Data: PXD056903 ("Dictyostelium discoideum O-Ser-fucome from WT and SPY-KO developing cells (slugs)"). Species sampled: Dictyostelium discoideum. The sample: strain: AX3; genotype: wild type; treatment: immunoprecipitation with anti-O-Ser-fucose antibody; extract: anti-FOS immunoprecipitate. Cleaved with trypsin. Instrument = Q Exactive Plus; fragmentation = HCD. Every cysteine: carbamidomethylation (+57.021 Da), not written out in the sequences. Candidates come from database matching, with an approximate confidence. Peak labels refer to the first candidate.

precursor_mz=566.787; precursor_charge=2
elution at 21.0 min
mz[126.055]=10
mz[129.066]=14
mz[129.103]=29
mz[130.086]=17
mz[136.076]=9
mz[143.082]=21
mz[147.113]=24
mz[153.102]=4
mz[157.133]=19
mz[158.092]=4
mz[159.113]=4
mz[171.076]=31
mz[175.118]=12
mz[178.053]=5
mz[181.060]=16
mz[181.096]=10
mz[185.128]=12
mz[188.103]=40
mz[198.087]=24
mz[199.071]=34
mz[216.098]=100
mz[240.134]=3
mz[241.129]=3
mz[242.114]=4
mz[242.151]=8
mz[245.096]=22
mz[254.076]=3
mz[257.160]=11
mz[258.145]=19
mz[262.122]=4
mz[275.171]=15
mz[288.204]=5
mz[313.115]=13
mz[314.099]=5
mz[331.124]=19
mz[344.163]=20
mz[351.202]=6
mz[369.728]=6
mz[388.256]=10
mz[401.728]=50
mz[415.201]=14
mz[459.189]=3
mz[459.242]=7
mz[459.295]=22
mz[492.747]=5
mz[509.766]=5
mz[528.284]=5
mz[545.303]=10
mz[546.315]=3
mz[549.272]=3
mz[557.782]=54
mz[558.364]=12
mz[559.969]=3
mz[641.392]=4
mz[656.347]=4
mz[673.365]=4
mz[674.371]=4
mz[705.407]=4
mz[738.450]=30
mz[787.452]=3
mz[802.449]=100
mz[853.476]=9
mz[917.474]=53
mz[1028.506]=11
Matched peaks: y1-H2O at 129.103 | y1-NH3 at 130.086 | y1 at 147.113 | AL-CO internal at 157.133 | AL internal at 185.128 | a2 at 188.103 | b2-H2O at 198.087 | b2-NH3 at 199.071 | b2 at 216.098 | LQ internal at 242.151 | PM(+15.99) internal at 245.096 | y2-H2O at 257.160 | y2-NH3 at 258.145 | y2 at 275.171 | b3-H2O at 313.115 | b3-NH3 at 314.099 | b3 at 331.124 | PM(+15.99)V internal at 344.163 | y7-CH4SO(2+) at 369.728 | y3 at 388.256 | y7(2+) at 401.728 | PM(+15.99)VA internal at 415.201 | DPM(+15.99)V internal at 459.189 | y8(2+) at 459.242 | y4 at 459.295 | y9(2+) at 509.766 | PM(+15.99)VAL internal at 528.284 | parent-H2O(2+) at 557.782 | y5 at 558.364 | PM(+15.99)VALQ internal at 656.347 | y7-CH4SO at 738.450 | y7 at 802.449 | y8-CH4SO at 853.476 | y8 at 917.474
Plausible peptides:
1) NTDPM(+15.99)VALQK (99%)
PTMs: oxidation on M5 | Matched intensity: 78% | Bonds covered: 8 of 9 | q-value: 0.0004 | Species: Dictyostelium discoideum | Order taken from the database: P4-M5